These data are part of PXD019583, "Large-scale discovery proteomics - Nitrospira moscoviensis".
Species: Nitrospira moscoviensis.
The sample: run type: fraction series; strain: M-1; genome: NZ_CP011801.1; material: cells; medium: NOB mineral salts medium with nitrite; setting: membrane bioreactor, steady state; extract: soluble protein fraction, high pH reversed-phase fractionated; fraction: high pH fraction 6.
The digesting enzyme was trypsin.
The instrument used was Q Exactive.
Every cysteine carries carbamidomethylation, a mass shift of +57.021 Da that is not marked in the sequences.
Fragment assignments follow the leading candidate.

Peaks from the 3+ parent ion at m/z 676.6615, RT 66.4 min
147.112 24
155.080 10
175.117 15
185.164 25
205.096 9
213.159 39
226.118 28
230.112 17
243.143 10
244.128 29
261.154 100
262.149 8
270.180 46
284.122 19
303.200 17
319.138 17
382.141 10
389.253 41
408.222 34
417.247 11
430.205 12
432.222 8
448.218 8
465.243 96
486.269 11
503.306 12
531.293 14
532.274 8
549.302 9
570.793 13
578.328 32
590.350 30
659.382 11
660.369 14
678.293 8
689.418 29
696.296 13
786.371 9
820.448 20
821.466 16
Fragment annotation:
147.112	y1
303.200	y3
503.306	y5
590.350	y6
689.418	y7
820.448	y8
382.141	b3
696.296	b6
678.293	b6-H2O
786.371	b8-CH4SO
Best match: FSM(+15.99)VTNPGETQMVSSLGVK (0.90)
Mods: oxidation on M3
Elemental formula: C86H142N22O30S2
Theoretical neutral mass: 2026.9704 Da
Precursor mass error: -3.8 ppm
Explained intensity: 20%
From protein: Light-independent protochlorophyllide reductase subunit B-like C-terminal domain-containing protein (NITMOv2_0340, A0A0K2G743)
Organism: Nitrospira moscoviensis
Residues whose order the peaks leave open: F1-M3, V4-N6, P7-Q11, S15-L16, G17-V18